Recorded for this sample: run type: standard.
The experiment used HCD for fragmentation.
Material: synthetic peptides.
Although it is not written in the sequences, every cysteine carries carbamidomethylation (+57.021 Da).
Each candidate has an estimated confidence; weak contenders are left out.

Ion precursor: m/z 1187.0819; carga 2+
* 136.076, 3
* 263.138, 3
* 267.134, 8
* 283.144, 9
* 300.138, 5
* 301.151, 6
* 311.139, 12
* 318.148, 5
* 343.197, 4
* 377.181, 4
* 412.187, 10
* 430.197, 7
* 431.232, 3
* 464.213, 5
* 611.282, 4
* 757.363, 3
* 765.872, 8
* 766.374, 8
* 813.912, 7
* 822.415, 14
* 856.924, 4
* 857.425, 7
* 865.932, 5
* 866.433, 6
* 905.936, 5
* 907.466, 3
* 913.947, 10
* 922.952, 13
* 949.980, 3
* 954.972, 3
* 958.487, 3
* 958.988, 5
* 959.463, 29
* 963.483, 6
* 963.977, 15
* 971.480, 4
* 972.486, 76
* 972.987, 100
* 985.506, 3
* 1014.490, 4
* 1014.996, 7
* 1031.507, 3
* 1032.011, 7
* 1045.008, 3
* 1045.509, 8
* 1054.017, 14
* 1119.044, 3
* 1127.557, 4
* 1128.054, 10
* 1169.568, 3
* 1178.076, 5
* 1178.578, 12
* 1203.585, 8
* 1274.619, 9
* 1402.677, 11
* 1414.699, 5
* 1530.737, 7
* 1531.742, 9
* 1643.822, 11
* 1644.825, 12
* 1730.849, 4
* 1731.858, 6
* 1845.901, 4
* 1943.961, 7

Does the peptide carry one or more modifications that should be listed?
Negative.

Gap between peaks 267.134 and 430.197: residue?
The gap equals 163.063 and corresponds to tyrosine (Y), which has a residue mass of 163.063.

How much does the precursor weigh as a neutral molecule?
It comes to 2372.149 Da, via (m/z − 1.00728) × 2.

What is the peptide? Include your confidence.
#1 MSVLEENRPFAQQLSNVYFT (99%)

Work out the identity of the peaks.
136.076 [immonium Y]; 263.138 [internal-VY]; 267.134 [y2]; 283.144 [internal-YF-28]; 300.138 [b3-18]; 301.151 [internal-SNV]; 311.139 [internal-YF]; 318.148 [b3]; 377.181 [internal-NVY]; 412.187 [y3-18]; 430.197 [y3]; 431.232 [b4]; 464.213 [internal-SNVY]; 757.363 [b13-17^2]; 765.872 [b13^2]; 766.374 [b13^2 M+1]; 822.415 [b14^2]; 856.924 [b15-18^2]; 857.425 [b15-17^2]; 865.932 [b15^2]; 866.433 [b15^2 M+1]; 913.947 [b16-18^2]; 922.952 [b16^2]; 959.463 [b8]; 963.483 [b17-18^2]; 963.977 [b17-17^2]; 971.480 [y8]; 972.486 [b17^2]; 972.987 [b17^2 M+1]; 1045.008 [b18-18^2]; 1045.509 [b18-17^2]; 1054.017 [b18^2]; 1119.044 [b19-17^2]; 1127.557 [b19^2]; 1128.054 [b19^2 M+1]; 1178.076 [prec-18^2]; 1178.578 [prec-17^2]; 1203.585 [b10]; 1274.619 [b11]; 1402.677 [b12]; 1414.699 [y12]; 1530.737 [b13]; 1531.742 [b13 M+1]; 1643.822 [b14]; 1644.825 [b14 M+1]; 1730.849 [b15]; 1731.858 [b15 M+1]; 1943.961 [b17]

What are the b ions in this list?
b3, b4, b8, b10, b11, b12, b13, b14, b15, b16, b17, b18 and b19.